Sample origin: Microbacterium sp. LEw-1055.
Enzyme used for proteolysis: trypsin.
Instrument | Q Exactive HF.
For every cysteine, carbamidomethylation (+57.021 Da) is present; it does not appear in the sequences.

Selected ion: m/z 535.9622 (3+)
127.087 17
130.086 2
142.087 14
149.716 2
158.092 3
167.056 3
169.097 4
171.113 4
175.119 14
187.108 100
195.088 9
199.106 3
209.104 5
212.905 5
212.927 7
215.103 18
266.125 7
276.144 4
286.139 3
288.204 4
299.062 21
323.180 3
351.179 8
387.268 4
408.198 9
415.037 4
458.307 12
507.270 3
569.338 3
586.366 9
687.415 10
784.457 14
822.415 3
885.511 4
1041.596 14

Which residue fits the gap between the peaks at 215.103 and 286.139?
A gap of 71.036 fits alanine (A), residue mass 71.037.

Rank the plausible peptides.
DVAAAHGVTPTQAVLR, probability 99%

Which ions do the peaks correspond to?
175.119 (y1) | 288.204 (y2) | 387.268 (y3) | 458.307 (y4) | 586.366 (y5) | 687.415 (y6) | 784.457 (y7) | 885.511 (y8) | 1041.596 (y10) | 215.103 (b2) | 286.139 (b3) | 822.415 (b9) | 158.092 (y1-NH3) | 569.338 (y5-NH3) | 187.108 (a2) | 171.113 (int. VA) | 195.088 (int. HG) | 199.106 (int. TP) | 209.104 (int. AH) | 266.125 (int. AHG) | 351.179 (int. AAAH)